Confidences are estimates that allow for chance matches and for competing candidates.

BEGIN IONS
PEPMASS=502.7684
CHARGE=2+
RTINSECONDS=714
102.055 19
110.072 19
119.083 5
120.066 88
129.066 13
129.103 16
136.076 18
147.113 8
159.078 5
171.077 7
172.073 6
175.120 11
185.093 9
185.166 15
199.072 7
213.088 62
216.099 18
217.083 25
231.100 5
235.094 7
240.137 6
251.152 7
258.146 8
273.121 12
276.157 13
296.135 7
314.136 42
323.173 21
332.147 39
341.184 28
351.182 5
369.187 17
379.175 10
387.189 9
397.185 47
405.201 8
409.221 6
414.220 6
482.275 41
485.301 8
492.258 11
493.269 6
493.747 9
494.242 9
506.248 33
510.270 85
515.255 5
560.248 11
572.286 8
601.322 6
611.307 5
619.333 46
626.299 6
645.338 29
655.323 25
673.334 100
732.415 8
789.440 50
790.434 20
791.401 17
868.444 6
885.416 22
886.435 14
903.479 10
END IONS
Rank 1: TNGLLTEEK 99%
Calculated mass: 1003.5186 Da
Bond coverage: 8 of 8
From protein: ATP synthase gamma chain (atpG, A0A8S0XUT9)
Measured neutral mass: 1003.522 Da
Fragment annotation: 789.440 [y7], 619.333 [y5], 506.248 [y4], 102.055 [immonium E], 216.099 [b2], 129.103 [y1-H2O], 276.157 [y2], 273.121 [b3], 903.479 [y8], 387.189 [y3-H2O], 732.415 [y6], 147.113 [y1], 405.201 [y3], 258.146 [y2-H2O], 199.072 [b2-NH3], 601.322 [y5-H2O]
Probable co-eluting peptide: TGTHIYPDT (2+, m/z 502.74): 120.066 [y1], 159.078 [b2], 235.094 [y2], 332.147 [y3], 397.185 [b4], 510.270 [b5], 673.334 [b6], 885.416 [b8]

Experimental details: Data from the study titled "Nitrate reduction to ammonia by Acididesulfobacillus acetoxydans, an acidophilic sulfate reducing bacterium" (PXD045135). The specimen is from Acididesulfobacillus acetoxydans. Cells sonicated, proteins reduced, alkylated, captured by protein aggregation capture, trypsin digested, C8 cleanup; nanoLC EASY-nLC1000 C18 50 min gradient, Orbitrap Exploris 480 DDA, MaxQuant LFQ. Experimental condition: strain: DSM 29876; material: cells; medium: anoxic basal medium with glycerol and yeast extract; time: mid-exponential phase; treatment: sulfate as electron acceptor (20 mM sulfate). The enzyme used for digestion was trypsin. Instrument used: Orbitrap Exploris 480. Fragmentation used: HCD.